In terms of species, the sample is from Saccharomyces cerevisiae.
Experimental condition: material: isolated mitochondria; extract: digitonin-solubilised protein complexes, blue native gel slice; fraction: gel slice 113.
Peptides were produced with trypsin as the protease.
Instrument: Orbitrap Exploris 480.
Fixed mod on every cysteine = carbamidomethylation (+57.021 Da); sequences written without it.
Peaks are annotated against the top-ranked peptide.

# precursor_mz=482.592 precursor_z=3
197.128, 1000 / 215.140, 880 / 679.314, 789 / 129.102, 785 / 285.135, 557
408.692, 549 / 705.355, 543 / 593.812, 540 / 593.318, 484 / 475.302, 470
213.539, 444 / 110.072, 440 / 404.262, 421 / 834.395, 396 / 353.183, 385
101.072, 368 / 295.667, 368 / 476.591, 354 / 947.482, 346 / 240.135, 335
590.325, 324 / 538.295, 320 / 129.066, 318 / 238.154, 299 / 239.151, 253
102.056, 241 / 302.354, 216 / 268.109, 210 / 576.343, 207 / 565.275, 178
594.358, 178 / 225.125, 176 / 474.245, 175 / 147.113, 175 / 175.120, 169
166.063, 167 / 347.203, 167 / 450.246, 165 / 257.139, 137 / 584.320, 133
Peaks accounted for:
  215.140 a2
  129.102 y1-18
  408.692 y7-18^2+
  705.355 y6
  593.812 y10-17^2+
  593.318 y10-18^2+
  475.302 y4
  404.262 y3
  834.395 y7
  353.183 y6^2+
  101.072 imm. Q
  295.667 y5^2+
  476.591 precursor-18^3+
  947.482 y8
  590.325 y5
  538.295 y9^2+
  238.154 y4^2+
  102.056 a1
  594.358 b5-18
  225.125 b2-18
  474.245 y8^2+
  147.113 y1
Peptide call: EIQKLEDDATRK 0.99
Formula: C60H104N18O23
Theoretical neutral mass: 1444.7522 Da
Order not fixed by the main ion series: E1-Q3, T10-R11